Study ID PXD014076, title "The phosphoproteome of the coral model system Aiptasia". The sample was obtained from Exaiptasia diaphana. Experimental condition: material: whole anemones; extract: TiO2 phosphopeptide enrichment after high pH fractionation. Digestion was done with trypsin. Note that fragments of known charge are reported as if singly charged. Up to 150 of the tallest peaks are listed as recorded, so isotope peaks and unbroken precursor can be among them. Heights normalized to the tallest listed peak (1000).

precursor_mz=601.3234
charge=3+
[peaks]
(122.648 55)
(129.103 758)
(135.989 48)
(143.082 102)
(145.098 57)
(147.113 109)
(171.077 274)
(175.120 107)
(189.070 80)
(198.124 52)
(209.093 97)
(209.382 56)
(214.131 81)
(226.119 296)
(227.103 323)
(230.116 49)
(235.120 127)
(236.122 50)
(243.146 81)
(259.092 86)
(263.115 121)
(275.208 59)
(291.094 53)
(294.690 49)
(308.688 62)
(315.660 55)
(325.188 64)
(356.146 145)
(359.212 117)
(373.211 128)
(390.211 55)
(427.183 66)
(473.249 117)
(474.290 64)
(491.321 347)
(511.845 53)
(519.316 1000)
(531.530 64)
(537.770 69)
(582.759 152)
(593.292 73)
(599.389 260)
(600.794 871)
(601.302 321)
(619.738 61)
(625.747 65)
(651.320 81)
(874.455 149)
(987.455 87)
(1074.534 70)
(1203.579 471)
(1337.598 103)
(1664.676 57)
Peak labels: 129.103: y1-H2O | 147.113: y1 | 275.208: y2 | 308.688: b5 2+ | 325.188: int. PIN | 356.146: int. PEE | 373.211: b6 2+ | 427.183: int. PEEA | 473.249: b8 2+ | 491.321: a4 | 519.316: b4 | 537.770: b9 2+ | 593.292: b10-H2O 2+ | 599.389: y5 | 874.455: b7 | 1074.534: b9 | 1203.579: b10
Top candidate: KRPHPEEAEEPINKK
ID confidence: 0.99
Formula: C78H128N24O25
Precursor mass error: +0.1 ppm
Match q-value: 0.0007
Precursor neutral mass: 1800.948 Da
Order not shown by the fragments: K1-H4, P11-N13